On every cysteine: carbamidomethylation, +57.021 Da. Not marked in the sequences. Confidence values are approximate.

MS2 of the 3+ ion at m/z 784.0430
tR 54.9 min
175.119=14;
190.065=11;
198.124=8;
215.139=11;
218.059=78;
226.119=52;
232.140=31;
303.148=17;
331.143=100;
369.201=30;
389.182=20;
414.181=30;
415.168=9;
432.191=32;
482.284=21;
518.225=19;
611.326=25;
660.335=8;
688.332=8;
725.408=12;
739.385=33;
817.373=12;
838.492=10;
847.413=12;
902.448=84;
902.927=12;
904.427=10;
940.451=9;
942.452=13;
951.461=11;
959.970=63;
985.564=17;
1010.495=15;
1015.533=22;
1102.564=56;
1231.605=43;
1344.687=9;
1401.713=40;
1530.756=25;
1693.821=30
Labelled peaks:
175.12	y1
190.07	a2
198.12	int PQ-28
215.14	int LT
218.06	b2
226.12	int PQ
232.14	y2
303.15	a3
331.14	b3
369.20	y3
389.18	int PQY
414.18	b4-18
432.19	b4
482.28	y4
518.23	int PQYE
611.33	y5
688.33	int PQYEGL
739.39	y6
847.41	y14^2+
902.45	y7
902.93	y15-17^2+
951.46	y16-17^2+
959.97	y16^2+
1010.50	y17^2+
1015.53	y8
1102.56	y9
1231.61	y10
1344.69	y11
1401.71	y12
1530.76	y13
1693.82	y14
Peptide matches:
* CGLTPQYEGLESIYQELHGR (confidence 99%)
Theoretical neutral mass: 2349.1059 Da | Precursor mass error: +0.5 ppm | Cleavages seen: 17 of 19 | Taxon: Frankia alni

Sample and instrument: Sampled organism(s): Frankia alni ACN14a. The sample: strain: ACN14a. Protease: trypsin. The spectra were recorded on Q Exactive.